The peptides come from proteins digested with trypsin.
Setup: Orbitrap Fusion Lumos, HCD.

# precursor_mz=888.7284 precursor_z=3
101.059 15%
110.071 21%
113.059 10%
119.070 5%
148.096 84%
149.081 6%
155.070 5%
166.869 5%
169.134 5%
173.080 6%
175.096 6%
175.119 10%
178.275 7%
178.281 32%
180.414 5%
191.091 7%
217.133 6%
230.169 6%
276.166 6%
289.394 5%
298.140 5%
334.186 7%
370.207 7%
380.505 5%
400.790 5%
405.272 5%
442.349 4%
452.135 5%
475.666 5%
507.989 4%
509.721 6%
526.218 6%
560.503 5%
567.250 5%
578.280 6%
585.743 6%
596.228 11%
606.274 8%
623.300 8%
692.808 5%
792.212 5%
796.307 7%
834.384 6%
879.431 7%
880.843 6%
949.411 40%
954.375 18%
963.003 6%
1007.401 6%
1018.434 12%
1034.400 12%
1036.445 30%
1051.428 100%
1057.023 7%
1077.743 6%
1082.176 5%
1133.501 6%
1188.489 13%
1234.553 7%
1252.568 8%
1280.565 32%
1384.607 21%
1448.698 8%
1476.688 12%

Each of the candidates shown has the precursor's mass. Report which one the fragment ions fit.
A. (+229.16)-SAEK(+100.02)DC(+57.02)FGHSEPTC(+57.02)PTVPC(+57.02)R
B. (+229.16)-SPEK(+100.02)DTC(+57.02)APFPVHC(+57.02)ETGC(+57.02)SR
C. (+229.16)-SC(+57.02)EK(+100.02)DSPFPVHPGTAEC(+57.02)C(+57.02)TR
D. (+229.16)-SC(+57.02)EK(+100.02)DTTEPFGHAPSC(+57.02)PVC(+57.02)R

Chosen: C ((+229.16)-SC(+57.02)EK(+100.02)DSPFPVHPGTAEC(+57.02)C(+57.02)TR).

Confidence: very likely, 90%
Explained peaks: 110.071 is Imm-H, 175.119 is y1, 230.169 is whole tag, 276.166 is y2, 334.186 is PVH internal, 509.721 is b6-H2O++, 526.218 is y9++, 567.250 is b7++, 578.280 is a3, 585.743 is y10-H2O++, 596.228 is y4, 606.274 is b3, 692.808 is y12++, 796.307 is y6, 834.384 is b4, 949.411 is b5, 954.375 is y8, 1018.434 is b6-H2O, 1034.400 is y9-NH3, 1036.445 is b6, 1051.428 is y9, 1133.501 is b7, 1188.489 is y10, 1252.568 is a8, 1280.565 is b8, 1384.607 is y12, 1448.698 is a10, 1476.688 is b10